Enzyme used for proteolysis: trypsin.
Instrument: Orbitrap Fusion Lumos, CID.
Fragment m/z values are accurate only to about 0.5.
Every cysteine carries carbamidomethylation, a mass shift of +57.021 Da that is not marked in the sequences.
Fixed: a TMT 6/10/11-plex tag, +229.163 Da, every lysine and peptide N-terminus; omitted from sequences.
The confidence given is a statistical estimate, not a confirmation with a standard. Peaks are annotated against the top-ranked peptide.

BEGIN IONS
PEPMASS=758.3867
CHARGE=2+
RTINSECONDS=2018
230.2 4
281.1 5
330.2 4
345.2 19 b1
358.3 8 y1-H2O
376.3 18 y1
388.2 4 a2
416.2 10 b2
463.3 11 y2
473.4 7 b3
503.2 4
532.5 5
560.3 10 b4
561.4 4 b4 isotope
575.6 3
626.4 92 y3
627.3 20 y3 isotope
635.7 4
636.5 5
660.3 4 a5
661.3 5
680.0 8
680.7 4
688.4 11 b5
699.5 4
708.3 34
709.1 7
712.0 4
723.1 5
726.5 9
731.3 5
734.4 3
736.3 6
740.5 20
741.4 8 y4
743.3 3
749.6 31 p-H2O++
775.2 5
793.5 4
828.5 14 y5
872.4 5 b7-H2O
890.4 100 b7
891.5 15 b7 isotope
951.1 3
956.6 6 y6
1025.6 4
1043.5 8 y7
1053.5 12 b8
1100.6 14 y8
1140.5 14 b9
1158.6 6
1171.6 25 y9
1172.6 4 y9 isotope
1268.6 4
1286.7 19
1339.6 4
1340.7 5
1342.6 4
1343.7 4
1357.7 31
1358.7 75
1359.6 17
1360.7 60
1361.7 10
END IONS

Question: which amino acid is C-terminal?
Lysine, written K.

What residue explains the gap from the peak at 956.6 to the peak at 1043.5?
A difference of 86.9 is observed; it matches serine (S), residue mass 87.0.

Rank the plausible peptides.
DAGSQSDYSK
ID confidence: 0.99

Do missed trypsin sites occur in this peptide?
Zero missed sites.

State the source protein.
Keratin, type I cytoskeletal 12 (Krt12, Q64291), residues 162 to 171.

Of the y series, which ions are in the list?
y1, y2, y3, y4, y5, y6, y7, y8 and y9.

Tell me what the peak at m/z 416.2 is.
The ion observed at m/z 416.2 is b2. It represents the first 2 residues (DA), charge 1+.